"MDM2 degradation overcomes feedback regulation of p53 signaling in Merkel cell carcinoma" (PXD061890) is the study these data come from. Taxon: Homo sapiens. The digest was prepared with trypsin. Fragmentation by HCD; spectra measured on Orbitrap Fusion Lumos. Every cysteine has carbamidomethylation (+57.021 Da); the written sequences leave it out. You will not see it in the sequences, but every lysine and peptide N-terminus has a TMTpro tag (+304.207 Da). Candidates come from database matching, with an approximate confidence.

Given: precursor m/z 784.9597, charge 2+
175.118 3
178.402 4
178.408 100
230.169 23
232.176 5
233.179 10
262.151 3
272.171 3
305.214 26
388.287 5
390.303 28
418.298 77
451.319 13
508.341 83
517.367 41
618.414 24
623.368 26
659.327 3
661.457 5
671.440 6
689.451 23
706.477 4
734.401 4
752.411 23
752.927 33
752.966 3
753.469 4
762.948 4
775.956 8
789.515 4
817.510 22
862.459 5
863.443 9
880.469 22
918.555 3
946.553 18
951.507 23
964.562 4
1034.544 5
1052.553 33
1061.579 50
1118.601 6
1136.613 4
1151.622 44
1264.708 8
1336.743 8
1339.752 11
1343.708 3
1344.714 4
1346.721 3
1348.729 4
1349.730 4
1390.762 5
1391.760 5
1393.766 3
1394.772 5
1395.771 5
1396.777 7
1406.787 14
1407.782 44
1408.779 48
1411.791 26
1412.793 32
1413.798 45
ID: IVTAQEN(+0.98)GK (0.99)
Chemical formula: C56[13C]14H119N13[15N]4O22; Precursor error: -1.2 ppm; Matched intensity: 56%; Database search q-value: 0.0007; Protein: WD repeat-containing protein 44 (WDR44, Q5JSH3); Protein positions: 315-323; Stretches of unproven order: none
Peak annotations:
175.118 3 ?
178.402 4 ?
178.408 100 ?
230.169 23 ?
232.176 5 ?
233.179 10 ?
262.151 3 ?
272.171 3 ?
305.214 26 whole tag
388.287 5 ?
390.303 28 a1
418.298 77 b1
451.319 13 y1
508.341 83 y2
517.367 41 b2
618.414 24 b3
623.368 26 y3
659.327 3 ?
661.457 5 a4
671.440 6 b4-H2O
689.451 23 b4
706.477 4 ?
734.401 4 y4-H2O
752.411 23 y4
752.927 33 ?
752.966 3 ?
753.469 4 ?
762.948 4 ?
775.956 8 prec-H2O++
789.515 4 a5
817.510 22 b5
862.459 5 y5-H2O
863.443 9 y5-NH3
880.469 22 y5
918.555 3 a6
946.553 18 b6
951.507 23 y6
964.562 4 ?
1034.544 5 y7-H2O
1052.553 33 y7
1061.579 50 b7
1118.601 6 b8
1136.613 4 ?
1151.622 44 y8
1264.708 8 ?
1336.743 8 ?
1339.752 11 ?
1343.708 3 ?
1344.714 4 ?
1346.721 3 ?
1348.729 4 ?
1349.730 4 ?
1390.762 5 ?
1391.760 5 ?
1393.766 3 ?
1394.772 5 ?
1395.771 5 ?
1396.777 7 ?
1406.787 14 ?
1407.782 44 ?
1408.779 48 ?
1411.791 26 ?
1412.793 32 ?
1413.798 45 ?